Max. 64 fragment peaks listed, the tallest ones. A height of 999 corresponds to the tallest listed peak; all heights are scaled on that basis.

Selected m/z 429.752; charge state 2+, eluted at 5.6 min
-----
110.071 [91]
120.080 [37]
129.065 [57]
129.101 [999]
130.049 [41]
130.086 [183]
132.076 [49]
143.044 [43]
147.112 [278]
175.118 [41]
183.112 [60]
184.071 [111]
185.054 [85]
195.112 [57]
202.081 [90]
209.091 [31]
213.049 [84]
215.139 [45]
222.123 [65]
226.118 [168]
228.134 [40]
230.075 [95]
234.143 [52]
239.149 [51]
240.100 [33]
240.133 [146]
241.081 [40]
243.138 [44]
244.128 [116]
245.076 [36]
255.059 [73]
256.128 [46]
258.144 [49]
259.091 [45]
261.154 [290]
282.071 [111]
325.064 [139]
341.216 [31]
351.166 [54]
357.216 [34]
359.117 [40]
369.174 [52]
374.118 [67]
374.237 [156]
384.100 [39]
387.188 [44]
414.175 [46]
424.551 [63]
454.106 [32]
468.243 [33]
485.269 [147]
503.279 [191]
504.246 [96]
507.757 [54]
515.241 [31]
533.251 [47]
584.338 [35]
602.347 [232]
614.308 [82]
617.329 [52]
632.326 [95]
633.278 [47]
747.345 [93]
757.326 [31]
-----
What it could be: {"QKVELNK": "confident, 99%"}
Modifications: none; Formula: C37H67N11O12; Calculated monoisotopic mass: 857.4971 Da; Cleavages seen: 5 of 6; Protein: Protein FAM43B (FAM43B, Q6ZT52); Position in protein: 61-67; Measured neutral mass: 857.489 Da; Order not shown by the fragments: Q1-K2
Fragment assignments: 129.10 y1-H2O; 130.09 y1-NH3; 147.11 y1; 239.15 b2-H2O; 240.13 b2-NH3; 243.14 b4++; 244.13 y2-NH3; 261.15 y2; 374.24 y3; 468.24 b4-NH3; 485.27 b4; 503.28 y4; 584.34 y5-H2O; 602.35 y5

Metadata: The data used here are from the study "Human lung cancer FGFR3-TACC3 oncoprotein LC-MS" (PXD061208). Sample from Homo sapiens. Sample conditions: strain: A549; material: cell lysate immunoprecipitate; extract: anti-FLAG immunoprecipitation. The sample was digested using trypsin. The instrument was Orbitrap Exploris 480, and the fragmentation method was HCD.